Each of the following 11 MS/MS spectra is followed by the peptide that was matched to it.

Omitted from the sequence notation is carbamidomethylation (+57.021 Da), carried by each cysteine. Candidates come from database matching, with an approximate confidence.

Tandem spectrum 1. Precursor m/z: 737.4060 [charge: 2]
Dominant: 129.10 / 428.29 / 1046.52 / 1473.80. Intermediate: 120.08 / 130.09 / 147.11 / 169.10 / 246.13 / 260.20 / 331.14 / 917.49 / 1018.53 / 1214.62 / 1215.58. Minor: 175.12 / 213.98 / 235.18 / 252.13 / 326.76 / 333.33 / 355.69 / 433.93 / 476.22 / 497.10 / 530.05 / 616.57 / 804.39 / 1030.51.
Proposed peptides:
#1 FRGDQSLLEPAIK, very strong
Assigned peaks:
1046.52: b9+
1473.80: parent+
129.10: y1-H2O+
428.29: y4+
147.11: y1+
169.10: int. PA
260.20: y2+
917.49: b8+
130.09: y1-NH3+
1214.62: b11+
120.08: Imm-F
1018.53: a9+
476.22: b4+
804.39: b7+

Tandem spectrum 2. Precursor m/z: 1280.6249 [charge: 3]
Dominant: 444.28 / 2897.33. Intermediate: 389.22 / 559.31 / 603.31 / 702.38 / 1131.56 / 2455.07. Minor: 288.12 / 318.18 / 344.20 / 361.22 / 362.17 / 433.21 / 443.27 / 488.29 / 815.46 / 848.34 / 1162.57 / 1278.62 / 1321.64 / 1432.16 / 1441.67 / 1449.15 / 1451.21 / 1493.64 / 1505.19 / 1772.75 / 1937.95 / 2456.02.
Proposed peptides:
#1 GLAFVDVLQPCPTYNDINTKEWFSGSNNIDPVTK, strong
Assigned peaks:
444.28: y4+
2897.33: y25+
702.38: b7+
603.31: b6+
559.31: y5+
389.22: b4+
1131.56: y11+
1278.62: y12+
362.17: int. FVD
488.29: b5+
433.21: int. AFVD
1449.15: y25++
815.46: b8+
361.22: a4+
318.18: int. AFV

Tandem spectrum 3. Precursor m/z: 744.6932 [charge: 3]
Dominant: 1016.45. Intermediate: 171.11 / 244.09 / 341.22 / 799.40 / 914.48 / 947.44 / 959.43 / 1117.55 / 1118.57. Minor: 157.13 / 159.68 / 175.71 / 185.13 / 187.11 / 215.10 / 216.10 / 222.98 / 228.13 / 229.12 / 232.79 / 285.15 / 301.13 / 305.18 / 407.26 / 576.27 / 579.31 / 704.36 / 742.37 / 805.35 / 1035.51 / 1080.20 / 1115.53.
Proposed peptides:
#1 AVNEKPSYLDVGCGYGDFLK, strong
Assigned peaks:
1016.45: y9+
799.40: y7+
1117.55: b10+
171.11: b2+
959.43: y8+
244.09: int. NE
576.27: int. PSYLD
407.26: y3+
216.10: int. NE-CO
285.15: b3+
187.11: int. DV-CO
579.31: y5+
1115.53: y10+
742.37: y6+
229.12: int. LD
215.10: int. DV

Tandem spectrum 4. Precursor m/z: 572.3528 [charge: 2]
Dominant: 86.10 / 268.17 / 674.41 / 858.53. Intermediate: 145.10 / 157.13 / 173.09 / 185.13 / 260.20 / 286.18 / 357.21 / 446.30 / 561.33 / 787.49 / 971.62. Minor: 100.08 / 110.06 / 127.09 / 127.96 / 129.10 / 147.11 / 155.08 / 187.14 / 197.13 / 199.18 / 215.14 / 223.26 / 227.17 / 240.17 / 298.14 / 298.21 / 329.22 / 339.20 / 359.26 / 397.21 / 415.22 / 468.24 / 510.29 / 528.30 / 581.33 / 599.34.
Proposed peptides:
#1 ATLAIIDSVLK, very strong
Assigned peaks:
86.10: Imm-L/I
268.17: b3-H2O+
858.53: y8+
674.41: y6+
787.49: y7+
173.09: b2+
145.10: a2+
286.18: b3+
357.21: b4+
971.62: y9+
157.13: int. LA-CO
561.33: y5+
185.13: int. LA
260.20: y2+
446.30: y4+
147.11: y1+
155.08: b2-H2O+
187.14: int. TL-CO
215.14: int. TL
329.22: a4+
298.21: int. LAI
199.18: int. II-CO
339.20: b4-H2O+
415.22: int. IDSV
359.26: y3+
227.17: int. II
129.10: y1-H2O+
197.13: int. TL-H2O

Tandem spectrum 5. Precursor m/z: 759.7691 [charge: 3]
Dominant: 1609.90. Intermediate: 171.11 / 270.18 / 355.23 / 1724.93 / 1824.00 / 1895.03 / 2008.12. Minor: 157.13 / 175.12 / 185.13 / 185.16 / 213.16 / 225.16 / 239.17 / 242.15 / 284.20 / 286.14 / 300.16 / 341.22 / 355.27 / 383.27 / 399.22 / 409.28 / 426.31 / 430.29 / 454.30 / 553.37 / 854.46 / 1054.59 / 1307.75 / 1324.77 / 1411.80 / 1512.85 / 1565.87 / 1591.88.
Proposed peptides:
#1 VAVLAVDPTSPITGGAILGDRVR, very strong
Assigned peaks:
1609.90: y16+
1895.03: y19+
1724.93: y17+
1824.00: y18+
270.18: b3+
171.11: b2+
2008.12: y20+
355.23: int. AVLA
284.20: int. AVL
454.30: b5+
1591.88: y16-H2O+
383.27: b4+
1324.77: y13+
430.29: y3+
213.16: int. VL
185.13: int. LA
1411.80: y14+
426.31: a5+
185.16: int. VL-CO
1512.85: y15+
175.12: y1+
355.27: a4+
399.22: int. LAVD
242.15: int. GAI
1307.75: y13-NH3+
157.13: int. LA-CO
286.14: int. AVD
854.46: y17-NH3++
553.37: b6+

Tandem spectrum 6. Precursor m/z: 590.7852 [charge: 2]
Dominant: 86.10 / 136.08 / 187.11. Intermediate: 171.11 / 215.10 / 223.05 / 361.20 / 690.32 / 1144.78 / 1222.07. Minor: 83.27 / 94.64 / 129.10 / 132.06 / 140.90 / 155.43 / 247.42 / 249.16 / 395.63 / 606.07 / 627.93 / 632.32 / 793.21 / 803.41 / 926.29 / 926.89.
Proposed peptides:
#1 DVYLVDDWR, very strong
Assigned peaks:
136.08: Imm-Y
187.11: a2+
86.10: Imm-L/I
361.20: y2+
690.32: y5+
215.10: b2+
803.41: y6+

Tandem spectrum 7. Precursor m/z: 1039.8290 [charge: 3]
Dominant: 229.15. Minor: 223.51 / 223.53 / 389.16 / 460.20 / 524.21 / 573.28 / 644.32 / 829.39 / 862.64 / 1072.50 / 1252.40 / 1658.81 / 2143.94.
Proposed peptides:
#1 AMWALANAQDPEKTMQENLAGEMSSAIPI, strong
Assigned peaks:
229.15: y2+
460.20: b4+
644.32: b6+
573.28: b5+
1072.50: b10+
389.16: b3+

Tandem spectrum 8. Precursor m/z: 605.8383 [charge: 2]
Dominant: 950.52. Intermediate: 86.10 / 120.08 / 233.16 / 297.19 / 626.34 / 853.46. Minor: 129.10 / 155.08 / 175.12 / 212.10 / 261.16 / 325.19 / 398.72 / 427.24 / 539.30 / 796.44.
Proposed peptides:
#1 LFPGGISHNIR, very strong
Assigned peaks:
950.52: y9+
233.16: a2+
120.08: Imm-F
626.34: y5+
853.46: y8+
86.10: Imm-L/I
212.10: int. PGG
261.16: b2+
539.30: y4+
796.44: y7+
175.12: y1+
325.19: int. PGGI
155.08: int. PG
398.72: y7++
427.24: y8++

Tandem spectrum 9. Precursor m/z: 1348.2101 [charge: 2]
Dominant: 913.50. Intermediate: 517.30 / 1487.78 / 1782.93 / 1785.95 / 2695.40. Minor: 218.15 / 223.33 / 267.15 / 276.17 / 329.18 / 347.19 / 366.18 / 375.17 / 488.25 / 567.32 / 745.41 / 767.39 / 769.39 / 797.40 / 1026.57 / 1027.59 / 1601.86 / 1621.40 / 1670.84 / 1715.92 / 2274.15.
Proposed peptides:
#1 FFKPNYIANLTSSWIPALDAVEAK, strong
Assigned peaks:
913.50: y9+
1782.93: b15+
1785.95: y17+
1487.78: y14+
2695.40: parent+
517.30: y5+
218.15: y2+
329.18: y3-H2O+
375.17: int. PNY
745.41: y7+
797.40: b6+
347.19: y3+
267.15: a2+
567.32: int. PALDAV
276.17: int. FK
488.25: int. PNYI

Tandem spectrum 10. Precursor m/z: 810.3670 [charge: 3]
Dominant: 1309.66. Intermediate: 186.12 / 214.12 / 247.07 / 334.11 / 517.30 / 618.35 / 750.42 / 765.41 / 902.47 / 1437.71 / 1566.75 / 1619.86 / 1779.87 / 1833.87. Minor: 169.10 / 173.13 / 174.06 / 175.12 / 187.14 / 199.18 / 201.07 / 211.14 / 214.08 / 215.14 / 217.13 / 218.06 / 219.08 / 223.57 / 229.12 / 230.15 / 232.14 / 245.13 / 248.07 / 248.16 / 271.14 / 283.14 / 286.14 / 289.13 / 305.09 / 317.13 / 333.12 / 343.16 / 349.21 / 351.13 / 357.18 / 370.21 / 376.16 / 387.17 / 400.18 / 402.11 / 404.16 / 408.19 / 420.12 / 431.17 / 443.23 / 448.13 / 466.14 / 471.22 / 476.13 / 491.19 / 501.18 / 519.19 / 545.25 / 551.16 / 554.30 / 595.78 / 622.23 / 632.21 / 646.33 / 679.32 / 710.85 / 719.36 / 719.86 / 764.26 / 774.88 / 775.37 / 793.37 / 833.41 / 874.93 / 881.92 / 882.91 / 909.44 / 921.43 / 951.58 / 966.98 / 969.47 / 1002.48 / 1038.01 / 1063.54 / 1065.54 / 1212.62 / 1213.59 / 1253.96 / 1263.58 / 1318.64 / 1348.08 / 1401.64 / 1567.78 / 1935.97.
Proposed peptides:
#1 MDSCGVNVEGAPFYHFTPATTK, very strong
Assigned peaks:
1309.66: y11+
1566.75: y14+
517.30: y5+
247.07: b2+
902.47: y8+
765.41: y7+
1437.71: y13+
1779.87: y16+
186.12: int. VN-CO
334.11: b3+
618.35: y6+
214.12: int. VN
248.07: int. SC
1065.54: y9+
219.08: a2+
775.37: y14-NH3++
305.09: int. SCG
774.88: y14-H2O++
317.13: int. CGV
793.37: int. PFYHFT
349.21: y3+
271.14: int. GVN
248.16: y2+
719.86: y13++ isotope
343.16: int. NVE
1935.97: y18+
719.36: y13++
476.13: b4-H2O+
404.16: int. SCGV
286.14: int. VEG
408.19: int. PFY
833.41: y15++
370.21: int. GVNV
1212.62: y10+
357.18: int. VEGA
230.15: y2-H2O+
217.13: int. PF-CO
420.12: int. DSCG
400.18: int. NVEG
245.13: int. PF
646.33: y11-H2O++
764.26: b7+
218.06: int. CG
169.10: int. AP
443.23: y8-NH3++
545.25: int. PFYH
431.17: int. CGVN
551.16: b5+
881.92: y16-NH3++
710.85: y13-NH3++
632.21: b6-H2O+
229.12: int. VE

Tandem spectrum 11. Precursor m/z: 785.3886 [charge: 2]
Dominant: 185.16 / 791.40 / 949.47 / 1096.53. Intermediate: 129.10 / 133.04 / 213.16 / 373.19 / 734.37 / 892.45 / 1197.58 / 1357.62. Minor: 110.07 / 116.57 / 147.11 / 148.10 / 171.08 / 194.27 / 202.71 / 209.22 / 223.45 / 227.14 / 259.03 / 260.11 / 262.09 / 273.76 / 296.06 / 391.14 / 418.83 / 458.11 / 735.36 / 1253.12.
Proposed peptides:
#1 IVCTFGTGGTSGGLSR, strong
Assigned peaks:
949.47: y11+
791.40: y9+
185.16: a2+
1096.53: y12+
1197.58: y13+
133.04: Imm-C(cam)
1357.62: y14+
373.19: b3+
213.16: b2+
892.45: y10+
734.37: y8+
262.09: int. CT
260.11: int. VC

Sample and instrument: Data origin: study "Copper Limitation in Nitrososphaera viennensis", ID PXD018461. Source organism: Nitrososphaera viennensis EN76. The protease used was trypsin. Measured on Q Exactive Plus. The software merged each recognised isotope cluster into one peak at charge 1.